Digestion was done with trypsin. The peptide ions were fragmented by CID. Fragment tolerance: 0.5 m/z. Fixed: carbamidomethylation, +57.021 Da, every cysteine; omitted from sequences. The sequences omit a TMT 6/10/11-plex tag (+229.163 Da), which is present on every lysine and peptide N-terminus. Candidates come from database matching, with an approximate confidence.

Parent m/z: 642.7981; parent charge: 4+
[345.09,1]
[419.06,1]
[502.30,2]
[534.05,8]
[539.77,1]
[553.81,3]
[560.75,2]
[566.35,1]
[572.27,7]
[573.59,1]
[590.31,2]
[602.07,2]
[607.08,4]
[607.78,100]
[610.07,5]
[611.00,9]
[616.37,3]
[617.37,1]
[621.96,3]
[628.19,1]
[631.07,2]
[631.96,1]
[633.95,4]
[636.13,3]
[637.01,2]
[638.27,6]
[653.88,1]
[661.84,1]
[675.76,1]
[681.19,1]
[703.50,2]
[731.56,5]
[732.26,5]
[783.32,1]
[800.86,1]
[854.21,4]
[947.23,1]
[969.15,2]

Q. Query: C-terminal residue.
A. Arginine [R].

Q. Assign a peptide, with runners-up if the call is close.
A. SFFQDDHGADSENAENRPFR
Probability correct: 99%

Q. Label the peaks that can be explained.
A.
mz,ion
502.30,y8^2
553.81,b7^2
572.27,y15^3
610.07,y10^2
611.00,b3
638.27,precursor-H2O^4
731.56,y13^2
854.21,b5

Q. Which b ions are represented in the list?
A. b3, b5 and b7.

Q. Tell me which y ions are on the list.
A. y8, y10, y13 and y15.

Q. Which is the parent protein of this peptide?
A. Proline-rich coiled-coil 2B (Prrc2b, F8WHT3), residues 1291 to 1310.